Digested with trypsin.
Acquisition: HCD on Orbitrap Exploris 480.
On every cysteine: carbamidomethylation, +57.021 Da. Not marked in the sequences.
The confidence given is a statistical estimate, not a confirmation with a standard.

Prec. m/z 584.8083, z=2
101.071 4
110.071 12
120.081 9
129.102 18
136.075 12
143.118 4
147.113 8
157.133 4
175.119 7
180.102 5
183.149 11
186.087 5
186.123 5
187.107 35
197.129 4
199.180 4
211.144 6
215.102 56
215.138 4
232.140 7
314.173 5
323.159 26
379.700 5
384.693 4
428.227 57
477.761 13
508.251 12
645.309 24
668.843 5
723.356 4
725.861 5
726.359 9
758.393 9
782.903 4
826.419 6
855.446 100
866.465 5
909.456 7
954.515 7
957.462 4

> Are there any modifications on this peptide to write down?
The answer is no.

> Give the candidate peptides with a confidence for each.
DVVPIHFEGR
Confidence: 90%
Other candidates: DVVPLHFEGR [10%]
I/L variants: identical fragment masses.

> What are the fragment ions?
855.45: y7+
428.23: y7++
215.10: b2+
187.11: a2+
323.16: y5++
645.31: y5+
477.76: y8++
110.07: imm. H
508.25: y4+
183.15: int PI-CO
120.08: imm. F
758.39: y6+
954.52: y8+
232.14: y2+
175.12: y1+
211.14: int PI
379.70: y6++
314.17: b3+
197.13: int VP

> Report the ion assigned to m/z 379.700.
m/z 379.700 is assigned as y6++, that is, the last 6 residues (IHFEGR), charge 2+.

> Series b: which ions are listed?
b2 and b3.